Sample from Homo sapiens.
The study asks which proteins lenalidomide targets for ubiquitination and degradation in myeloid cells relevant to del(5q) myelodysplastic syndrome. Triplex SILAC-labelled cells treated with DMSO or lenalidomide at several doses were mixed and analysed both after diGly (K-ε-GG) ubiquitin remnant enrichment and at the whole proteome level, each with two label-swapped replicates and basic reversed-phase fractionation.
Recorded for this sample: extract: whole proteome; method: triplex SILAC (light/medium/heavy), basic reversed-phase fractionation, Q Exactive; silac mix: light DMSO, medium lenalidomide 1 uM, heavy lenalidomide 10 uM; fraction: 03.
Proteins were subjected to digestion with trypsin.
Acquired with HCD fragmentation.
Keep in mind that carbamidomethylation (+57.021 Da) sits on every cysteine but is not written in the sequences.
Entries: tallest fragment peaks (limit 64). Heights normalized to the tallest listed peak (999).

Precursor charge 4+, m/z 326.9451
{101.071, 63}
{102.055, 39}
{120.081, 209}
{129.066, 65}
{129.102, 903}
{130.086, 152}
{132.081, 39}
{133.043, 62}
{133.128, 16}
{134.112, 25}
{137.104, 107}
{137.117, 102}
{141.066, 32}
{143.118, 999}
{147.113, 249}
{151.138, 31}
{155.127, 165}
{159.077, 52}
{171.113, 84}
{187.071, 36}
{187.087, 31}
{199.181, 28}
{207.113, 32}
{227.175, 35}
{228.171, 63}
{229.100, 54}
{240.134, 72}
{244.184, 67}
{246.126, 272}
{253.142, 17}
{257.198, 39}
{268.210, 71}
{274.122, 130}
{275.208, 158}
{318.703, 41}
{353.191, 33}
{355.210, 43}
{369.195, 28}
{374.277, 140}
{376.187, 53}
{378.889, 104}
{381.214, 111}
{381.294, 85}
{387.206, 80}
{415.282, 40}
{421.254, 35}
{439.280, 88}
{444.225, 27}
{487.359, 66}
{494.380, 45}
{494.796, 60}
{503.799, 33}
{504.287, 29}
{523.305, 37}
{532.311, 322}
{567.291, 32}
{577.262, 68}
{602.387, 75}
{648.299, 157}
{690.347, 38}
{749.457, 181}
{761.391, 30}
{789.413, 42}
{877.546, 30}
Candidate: GIAGEKFDIVKK
Certainty: very strong, 99%
PTMs: none
Molecular formula: C60H101N15O17
Precursor mass error: +1.0 ppm
Intensity explained: 66%
Bond coverage: 10 of 11
From protein: Arfaptin-2 (ARFIP2, P53365)
Residues: 87-98
Organism: Homo sapiens
Measured neutral mass: 1303.751 Da
Residues the ladder does not order: G1-I2
Peaks accounted for: 147.113: y1 +K; 275.208: y2 +K; 374.277: y3 +V; 487.359: y4 +I; 244.184: y4(2+); 602.387: y5 +D; 749.457: y6 +F; 877.546: y7 +K; 439.280: y7(2+); 503.799: y8(2+) +E; 532.311: y9(2+) +G; 355.210: y9(3+); 378.889: y10(3+) +A; 171.113: b2 +GI; 129.102: y1-18; 130.086: y1-17; 257.198: y2-18; 494.796: y8-18(2+); 523.305: y9-18(2+); 143.118: a2; 101.071: AG-28 internal; 129.066: AG internal; 159.077: GE-28 internal; 187.071: GE internal; 228.171: VK internal; 376.187: FDI internal; 102.055: immonium E; 120.081: immonium F